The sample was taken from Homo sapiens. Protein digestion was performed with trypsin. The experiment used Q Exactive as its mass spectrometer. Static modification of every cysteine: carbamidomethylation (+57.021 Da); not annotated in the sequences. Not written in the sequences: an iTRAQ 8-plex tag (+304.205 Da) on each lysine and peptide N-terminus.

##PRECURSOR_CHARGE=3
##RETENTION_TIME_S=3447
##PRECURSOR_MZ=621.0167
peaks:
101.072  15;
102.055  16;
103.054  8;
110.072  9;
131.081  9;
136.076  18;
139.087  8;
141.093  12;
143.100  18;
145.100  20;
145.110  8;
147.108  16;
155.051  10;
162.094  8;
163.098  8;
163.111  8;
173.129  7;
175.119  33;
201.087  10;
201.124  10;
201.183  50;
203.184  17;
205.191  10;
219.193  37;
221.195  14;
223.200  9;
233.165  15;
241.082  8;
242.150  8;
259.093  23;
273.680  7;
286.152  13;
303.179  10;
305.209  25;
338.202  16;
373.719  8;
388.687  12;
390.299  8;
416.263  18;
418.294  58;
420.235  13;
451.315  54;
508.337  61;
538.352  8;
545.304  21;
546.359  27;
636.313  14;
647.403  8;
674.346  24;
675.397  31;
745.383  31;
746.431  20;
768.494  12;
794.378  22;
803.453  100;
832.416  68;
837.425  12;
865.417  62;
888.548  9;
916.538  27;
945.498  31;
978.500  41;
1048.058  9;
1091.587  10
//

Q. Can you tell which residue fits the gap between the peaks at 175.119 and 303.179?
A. The residue matching the gap of 128.060 is glutamine (Q), residue mass 128.059.

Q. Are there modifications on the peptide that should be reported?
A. Nope.

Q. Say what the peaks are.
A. 175.119 y_1 +R | 303.179 y_2 +Q | 416.263 y_3 +L | 545.304 y_4 +E | 674.346 y_5 +E | 745.383 y_6 +A | 832.416 y_7 +S | 945.498 y_8 +L | 418.294 b_1 +L | 546.359 b_2 +Q | 675.397 b_3 +E | 746.431 b_4 +A | 803.453 b_5 +G | 916.538 b_6 +I | 286.152 y_2-NH3 | 390.299 a_1 | 647.403 a_3 | 888.548 a_6 | 242.150 AGI internal | 101.072 immonium Q | 102.055 immonium E

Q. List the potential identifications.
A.
  LQEAGILSAEELQR - 99%
Apparently also in the isolation window: DTDTGALLFIGK, charge 3, m/z 620.36; its peaks: 451.315 y_1 | 508.337 y_2 | 636.313 b_3 | 768.494 y_4 | 794.378 b_5 | 865.417 b_6 | 978.500 b_7 | 1091.587 b_8